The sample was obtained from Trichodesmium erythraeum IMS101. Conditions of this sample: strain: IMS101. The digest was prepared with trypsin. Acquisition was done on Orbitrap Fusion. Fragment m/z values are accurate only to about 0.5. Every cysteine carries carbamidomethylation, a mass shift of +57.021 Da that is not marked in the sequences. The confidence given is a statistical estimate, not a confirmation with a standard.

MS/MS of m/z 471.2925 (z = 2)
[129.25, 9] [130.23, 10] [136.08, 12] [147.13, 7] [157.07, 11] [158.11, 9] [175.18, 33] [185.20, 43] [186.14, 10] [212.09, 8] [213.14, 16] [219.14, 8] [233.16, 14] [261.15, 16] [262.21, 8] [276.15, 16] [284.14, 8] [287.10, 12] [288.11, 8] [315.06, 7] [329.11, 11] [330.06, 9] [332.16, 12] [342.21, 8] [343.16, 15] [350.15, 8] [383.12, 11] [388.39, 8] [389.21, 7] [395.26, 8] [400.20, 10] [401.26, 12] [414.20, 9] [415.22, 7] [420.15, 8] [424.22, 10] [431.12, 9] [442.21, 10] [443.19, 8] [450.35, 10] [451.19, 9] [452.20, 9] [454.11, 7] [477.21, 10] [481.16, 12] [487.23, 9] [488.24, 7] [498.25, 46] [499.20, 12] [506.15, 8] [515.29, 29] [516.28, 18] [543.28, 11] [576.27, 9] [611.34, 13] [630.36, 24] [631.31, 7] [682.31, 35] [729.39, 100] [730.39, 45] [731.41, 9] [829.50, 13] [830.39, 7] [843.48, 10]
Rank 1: VIVDNLIR, probability 0.99
Formula: C42H76N12O12
Theoretical neutral mass: 940.5706 Da
Explained intensity: 42%
Protein: OmpA/MotB (Tery_0311, Q119N6)
Protein positions: 154-161
Organism: Trichodesmium erythraeum
Order taken from the database: V1-I2
Fragment ions: y1-H2O 157.07 | y1 175.18 | a2 185.20 | b2 213.14 | a3 284.14 | y3 401.26 | y4-NH3 498.25 | y4-NH3 M+1 499.20 | y4 515.29 | y5 630.36 | y5 M+1 631.31 | y6 729.39 | y6 M+1 730.39